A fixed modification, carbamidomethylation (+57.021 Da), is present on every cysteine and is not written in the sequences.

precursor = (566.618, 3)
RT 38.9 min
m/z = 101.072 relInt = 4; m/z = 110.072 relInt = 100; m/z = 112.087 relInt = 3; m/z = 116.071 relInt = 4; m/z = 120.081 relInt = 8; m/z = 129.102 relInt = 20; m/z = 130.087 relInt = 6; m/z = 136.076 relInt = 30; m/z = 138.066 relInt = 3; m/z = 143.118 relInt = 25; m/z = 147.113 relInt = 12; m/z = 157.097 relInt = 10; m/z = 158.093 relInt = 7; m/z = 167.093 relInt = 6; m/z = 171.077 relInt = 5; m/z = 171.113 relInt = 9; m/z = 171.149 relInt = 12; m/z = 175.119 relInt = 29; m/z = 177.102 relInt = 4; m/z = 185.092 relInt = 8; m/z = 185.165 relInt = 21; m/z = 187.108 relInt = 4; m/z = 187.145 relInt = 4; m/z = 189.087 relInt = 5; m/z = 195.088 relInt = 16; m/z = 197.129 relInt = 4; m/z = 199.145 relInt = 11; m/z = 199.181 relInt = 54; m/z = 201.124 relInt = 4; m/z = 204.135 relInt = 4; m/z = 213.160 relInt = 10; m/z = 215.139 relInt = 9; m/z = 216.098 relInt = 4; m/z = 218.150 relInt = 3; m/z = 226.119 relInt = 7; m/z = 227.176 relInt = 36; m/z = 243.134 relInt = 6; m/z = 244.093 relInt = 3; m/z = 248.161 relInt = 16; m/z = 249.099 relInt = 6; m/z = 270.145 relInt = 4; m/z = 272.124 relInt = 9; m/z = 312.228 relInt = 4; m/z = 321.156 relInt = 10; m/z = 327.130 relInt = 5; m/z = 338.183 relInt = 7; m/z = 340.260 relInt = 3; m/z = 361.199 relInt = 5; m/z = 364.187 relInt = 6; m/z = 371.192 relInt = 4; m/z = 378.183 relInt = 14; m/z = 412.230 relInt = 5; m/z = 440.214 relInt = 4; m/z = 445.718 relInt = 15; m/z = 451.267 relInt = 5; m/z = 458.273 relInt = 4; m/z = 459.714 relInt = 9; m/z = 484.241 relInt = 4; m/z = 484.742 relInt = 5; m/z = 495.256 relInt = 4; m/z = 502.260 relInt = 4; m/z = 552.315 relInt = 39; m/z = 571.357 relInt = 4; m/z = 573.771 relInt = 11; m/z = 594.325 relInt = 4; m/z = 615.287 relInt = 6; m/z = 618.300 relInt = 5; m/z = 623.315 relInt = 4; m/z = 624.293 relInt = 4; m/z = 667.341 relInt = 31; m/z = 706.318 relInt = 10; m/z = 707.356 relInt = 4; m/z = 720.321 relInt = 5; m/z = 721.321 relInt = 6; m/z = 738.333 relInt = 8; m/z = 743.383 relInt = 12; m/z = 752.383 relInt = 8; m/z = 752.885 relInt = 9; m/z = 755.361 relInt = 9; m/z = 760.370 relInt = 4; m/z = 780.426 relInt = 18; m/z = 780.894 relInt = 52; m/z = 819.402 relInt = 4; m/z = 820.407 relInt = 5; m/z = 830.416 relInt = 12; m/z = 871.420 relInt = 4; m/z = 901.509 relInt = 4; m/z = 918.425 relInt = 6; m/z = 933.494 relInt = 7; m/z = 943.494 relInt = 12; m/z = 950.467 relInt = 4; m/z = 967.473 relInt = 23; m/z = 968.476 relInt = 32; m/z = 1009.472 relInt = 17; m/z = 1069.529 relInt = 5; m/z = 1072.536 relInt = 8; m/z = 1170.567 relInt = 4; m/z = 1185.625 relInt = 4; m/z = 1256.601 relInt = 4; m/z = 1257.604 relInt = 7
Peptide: HGFRQEYLDTLYR
Confidence: 99%
Also possible: none
Mods: none
Molecular formula: C77H112N22O22
Intensity explained: 47%
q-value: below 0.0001
Precursor neutral mass: 1696.832 Da
Residues the ladder does not order: F3-Q5
Peak assignments:
- 101.072: imm Q
- 110.072: imm H
- 112.087: imm R-NH3
- 120.081: imm F
- 136.076: imm Y
- 158.093: y_1-NH3
- 167.093: a_2
- 175.119: y_1
- 187.145: int. TL-CO
- 195.088: b_2
- 197.129: int. TL-H2O
- 215.139: int. TL
- 321.156: y_2-NH3
- 338.183: y_2
- 361.199: int. GFR
- 378.183: b_6 2+
- 451.267: y_3
- 459.714: b_7 2+
- 552.315: y_4
- 573.771: b_9 2+
- 615.287: b_10-H2O 2+
- 624.293: b_10 2+
- 667.341: y_5
- 738.333: b_6-NH3
- 743.383: y_11-H2O 2+
- 752.383: y_11 2+
- 752.885: y_11 2+ 13C
- 755.361: b_6
- 780.426: y_6
- 780.894: y_12 2+
- 918.425: b_7
- 943.494: y_7
- 1072.536: y_8

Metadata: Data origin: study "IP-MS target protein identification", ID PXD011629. Experimental condition: material: SDS-PAGE gel band of immunoprecipitate; treatment: immunoprecipitation with monoclonal antibody; extract: antibody pull-down, in-gel digest. Digested with trypsin. Tandem mass spectra were obtained by HCD.